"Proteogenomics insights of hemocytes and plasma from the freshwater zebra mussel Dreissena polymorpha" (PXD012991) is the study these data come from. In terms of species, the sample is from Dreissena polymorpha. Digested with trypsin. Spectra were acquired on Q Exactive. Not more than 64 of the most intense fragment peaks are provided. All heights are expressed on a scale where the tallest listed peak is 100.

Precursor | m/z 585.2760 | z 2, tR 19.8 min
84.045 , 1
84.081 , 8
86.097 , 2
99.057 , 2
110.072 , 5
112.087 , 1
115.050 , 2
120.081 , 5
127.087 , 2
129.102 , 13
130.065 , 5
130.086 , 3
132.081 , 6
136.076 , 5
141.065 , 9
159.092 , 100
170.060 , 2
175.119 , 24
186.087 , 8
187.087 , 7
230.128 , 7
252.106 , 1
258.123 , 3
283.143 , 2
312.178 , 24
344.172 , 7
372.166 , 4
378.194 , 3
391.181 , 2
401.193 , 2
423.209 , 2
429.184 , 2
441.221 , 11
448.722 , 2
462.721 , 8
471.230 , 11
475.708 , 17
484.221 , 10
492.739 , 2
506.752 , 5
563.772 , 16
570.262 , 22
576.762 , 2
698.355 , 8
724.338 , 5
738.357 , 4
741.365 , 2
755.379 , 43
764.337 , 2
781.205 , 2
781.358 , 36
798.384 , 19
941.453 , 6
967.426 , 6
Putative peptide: GGAWGK[+43.0058]EEHR (toss-up); alternatively [+43.0058]-GGAWGKEEHR (long shot)
Localization is not certain.
Protein: Galectin (DPMN_087444, A0A9D4KST6); Residues: 76-85; Species: Dreissena polymorpha
Fragment matches (top candidate): 84.045 imm(E-H2O), 110.072 imm(H), 112.087 imm(R-NH3), 115.050 b2, 159.092 imm(W), 175.119 y1, 186.087 b3, 230.128 internal-AW-CO, 258.123 internal-AW, 312.178 y2, 344.172 a4, 372.166 b4, 391.181 y6-NH3^2+, 401.193 a5, 423.209 y3-H2O, 429.184 b5, 441.221 y3, 484.221 y7-NH3^2+, 492.739 y7^2+, 570.262 y4, 576.762 prec-NH3^2+, 724.338 y5-NH3, 741.365 y5, 781.358 y6-NH3, 798.384 y6